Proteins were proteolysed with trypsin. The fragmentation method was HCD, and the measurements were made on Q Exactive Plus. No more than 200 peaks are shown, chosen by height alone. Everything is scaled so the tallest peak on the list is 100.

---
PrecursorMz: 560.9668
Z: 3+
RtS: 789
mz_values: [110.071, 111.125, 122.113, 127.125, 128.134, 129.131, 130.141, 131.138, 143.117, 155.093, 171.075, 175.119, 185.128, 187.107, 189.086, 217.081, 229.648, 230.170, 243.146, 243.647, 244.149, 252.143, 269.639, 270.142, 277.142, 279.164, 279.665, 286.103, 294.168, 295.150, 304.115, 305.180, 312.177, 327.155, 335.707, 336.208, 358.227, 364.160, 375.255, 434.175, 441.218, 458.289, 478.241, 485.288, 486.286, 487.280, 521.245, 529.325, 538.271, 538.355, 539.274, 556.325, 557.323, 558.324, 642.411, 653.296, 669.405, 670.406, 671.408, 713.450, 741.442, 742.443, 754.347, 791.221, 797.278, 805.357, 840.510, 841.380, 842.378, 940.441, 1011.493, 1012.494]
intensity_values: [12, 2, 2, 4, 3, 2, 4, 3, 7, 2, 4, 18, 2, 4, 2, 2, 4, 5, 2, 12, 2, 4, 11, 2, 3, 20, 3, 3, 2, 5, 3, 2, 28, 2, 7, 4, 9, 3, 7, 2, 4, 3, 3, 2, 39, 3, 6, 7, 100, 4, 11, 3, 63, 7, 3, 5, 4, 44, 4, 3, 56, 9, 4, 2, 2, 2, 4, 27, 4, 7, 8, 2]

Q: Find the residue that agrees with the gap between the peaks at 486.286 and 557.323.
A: The gap amounts to 71.037; the matching residue is alanine (A) at residue mass 71.037.

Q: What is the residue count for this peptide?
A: Peptide length = 13 residues.

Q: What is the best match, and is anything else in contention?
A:
1. (tmt)-QQALAVSTDPEHR	99%

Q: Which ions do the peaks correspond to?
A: {"110.07": "immonium H", "127.13": "tag reporter", "128.13": "tag reporter", "129.13": "tag reporter", "130.14": "tag reporter", "131.14": "tag reporter", "171.08": "int(ST-H2O)", "175.12": "y(1)", "185.13": "int(AL)", "187.11": "int(VS)", "189.09": "int(ST)", "217.08": "int(TD)", "230.17": "tag ion", "269.64": "y(4)++", "270.14": "y(4)++ 13C", "286.10": "int(STD-H2O)", "294.17": "y(2)-H2O", "295.15": "y(2)-NH3", "304.12": "int(STD)", "312.18": "y(2)", "327.16": "y(5)++", "358.23": "b(1)", "364.16": "int(PEH)", "441.22": "y(3)", "458.29": "a(2)", "486.29": "b(2)", "521.25": "y(4)-NH3", "529.33": "a(3)", "538.27": "y(4)", "539.27": "y(4) 13C", "557.32": "b(3)", "558.32": "b(3) 13C", "642.41": "a(4)", "653.30": "y(5)", "670.41": "b(4)", "671.41": "b(4) 13C", "713.45": "a(5)", "741.44": "b(5)", "742.44": "b(5) 13C", "754.35": "y(6)", "840.51": "b(6)", "841.38": "y(7)", "842.38": "y(7) 13C", "940.44": "y(8)"}

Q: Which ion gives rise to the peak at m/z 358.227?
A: m/z 358.227 is due to b(1), that is, the first residue (Q), charge 1+.

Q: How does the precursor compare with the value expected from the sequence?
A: Compared with the calculated m/z (560.9671), the error amounts to -0.5 ppm.

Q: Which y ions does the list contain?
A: y1, y2, y3, y4, y5, y6, y7 and y8.

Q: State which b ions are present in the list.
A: b1, b2, b3, b4, b5 and b6.